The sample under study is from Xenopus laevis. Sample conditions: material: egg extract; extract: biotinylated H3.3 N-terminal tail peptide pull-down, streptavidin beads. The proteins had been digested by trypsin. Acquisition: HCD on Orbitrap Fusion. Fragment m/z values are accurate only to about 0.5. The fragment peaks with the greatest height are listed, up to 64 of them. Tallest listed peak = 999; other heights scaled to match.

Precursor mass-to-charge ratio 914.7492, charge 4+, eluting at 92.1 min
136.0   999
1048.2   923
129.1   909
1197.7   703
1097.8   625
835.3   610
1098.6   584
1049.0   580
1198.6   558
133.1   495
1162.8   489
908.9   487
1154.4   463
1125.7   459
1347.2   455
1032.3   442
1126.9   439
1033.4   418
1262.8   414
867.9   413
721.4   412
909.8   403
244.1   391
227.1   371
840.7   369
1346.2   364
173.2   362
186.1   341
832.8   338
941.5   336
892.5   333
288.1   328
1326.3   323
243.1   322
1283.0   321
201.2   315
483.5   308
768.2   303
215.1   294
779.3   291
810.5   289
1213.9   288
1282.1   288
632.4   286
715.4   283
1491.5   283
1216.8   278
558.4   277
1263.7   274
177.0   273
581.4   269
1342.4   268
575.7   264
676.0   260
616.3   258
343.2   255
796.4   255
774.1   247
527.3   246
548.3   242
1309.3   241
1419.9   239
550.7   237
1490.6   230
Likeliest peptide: HVTVIGGGLMGAGIAQVAAATGHTVVLVDQTDDILKK 90%
Modifications: none; Error: -2.5 ppm; Cleavages seen: 7 of 36; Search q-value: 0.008; From protein: Hydroxyacyl-coenzyme A dehydrogenase, mitochondrial (hadh.L, Q7T0N8); Protein's organism: Xenopus laevis
Peak identities:
- 616.3: y5
- 1048.2: y20²⁺
- 1097.8: y21²⁺
- 1346.2: y27²⁺
- 721.4: b8
- 575.7: b13²⁺
- 632.4: b14²⁺
- 129.1: y1-H2O
- 941.5: y17²⁺ or y28³⁺
- 1282.1: y25²⁺ or b28-H2O²⁺